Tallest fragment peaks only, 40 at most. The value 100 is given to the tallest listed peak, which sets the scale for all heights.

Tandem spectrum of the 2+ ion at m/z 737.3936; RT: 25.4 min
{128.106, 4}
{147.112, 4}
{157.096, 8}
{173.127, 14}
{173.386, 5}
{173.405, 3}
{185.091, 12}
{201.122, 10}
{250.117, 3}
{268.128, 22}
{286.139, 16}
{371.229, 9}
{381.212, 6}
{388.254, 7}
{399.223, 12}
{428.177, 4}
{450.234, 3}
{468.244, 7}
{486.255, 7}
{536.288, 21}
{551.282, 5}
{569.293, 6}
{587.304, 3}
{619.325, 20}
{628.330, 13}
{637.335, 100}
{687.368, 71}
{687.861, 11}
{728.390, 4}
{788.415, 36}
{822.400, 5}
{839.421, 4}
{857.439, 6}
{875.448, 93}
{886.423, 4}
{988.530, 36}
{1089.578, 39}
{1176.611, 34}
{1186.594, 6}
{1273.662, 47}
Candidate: VTPSTLSTPSDQLK
ID confidence: 99%
Runners-up: nothing close
Mods: none
Molecular formula: C63H108N16O24
Theoretical neutral mass: 1472.7722 Da
Precursor mass error: +0.3 ppm
Intensity explained: 90%
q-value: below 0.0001
Peptide ends: one end was not made by the enzyme
Annotation:
y1 147.11
internal PS-CO 157.10
a2 173.13
internal PS 185.09
b2 201.12
internal TPS-H2O 268.13
internal TPS 286.14
y3-NH3 371.23
y3 388.25
internal PSTL 399.22
internal PSDQ 428.18
b5-H2O 468.24
b5 486.26
y10-H2O²⁺ 536.29
internal PSTLST 587.30
y12-H2O²⁺ 628.33
y12²⁺ 637.34
y6 687.37
y13²⁺ 687.86
precursor-H2O²⁺ 728.39
y7 788.42
y8-H2O 857.44
y8 875.45
y9 988.53
y10 1089.58
y11 1176.61
y12 1273.66

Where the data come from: Biological source: Ferrimicrobium acidiphilum DSM 19497. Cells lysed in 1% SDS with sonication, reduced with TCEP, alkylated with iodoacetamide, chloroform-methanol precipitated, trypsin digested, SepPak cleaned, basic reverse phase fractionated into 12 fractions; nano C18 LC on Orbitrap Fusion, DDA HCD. The sample: run type: fraction series; strain: DSM 19497; material: cells; fraction: basic reverse phase fraction 07. Cleaved with trypsin. Fragmentation by HCD; spectra measured on Orbitrap Fusion.